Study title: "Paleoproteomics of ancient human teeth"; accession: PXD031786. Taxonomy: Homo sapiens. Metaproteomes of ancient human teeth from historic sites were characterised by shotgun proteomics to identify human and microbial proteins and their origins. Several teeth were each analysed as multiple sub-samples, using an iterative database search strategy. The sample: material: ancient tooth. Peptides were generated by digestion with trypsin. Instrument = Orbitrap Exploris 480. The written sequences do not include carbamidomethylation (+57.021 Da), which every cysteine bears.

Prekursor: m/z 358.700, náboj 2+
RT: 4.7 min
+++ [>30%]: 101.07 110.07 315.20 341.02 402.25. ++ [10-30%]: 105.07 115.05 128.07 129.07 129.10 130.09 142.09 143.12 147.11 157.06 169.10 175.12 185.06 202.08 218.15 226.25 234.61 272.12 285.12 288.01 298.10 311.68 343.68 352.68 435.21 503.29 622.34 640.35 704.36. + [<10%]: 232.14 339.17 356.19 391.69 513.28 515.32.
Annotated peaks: y1+ 147.11, y2+ 218.15, y3+ 315.20, y5+ 515.32, b2+ 202.08, y1-H2O+ 129.10, y1-NH3+ 130.09, b2-NH3+ 185.06, b3-H2O+ 285.12
Proposed peptide: SNTVPAK [95%]
Modified residues: none | Chemical formula: C30H53N9O11 | Theoretical neutral mass: 715.3865 Da | Matched intensity: 28% | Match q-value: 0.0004 | From protein: Kappa-casein (CSN3, P02668) | Residues: 101-107 | Protein's organism: Bos taurus | Peptide ends: one end was not made by the enzyme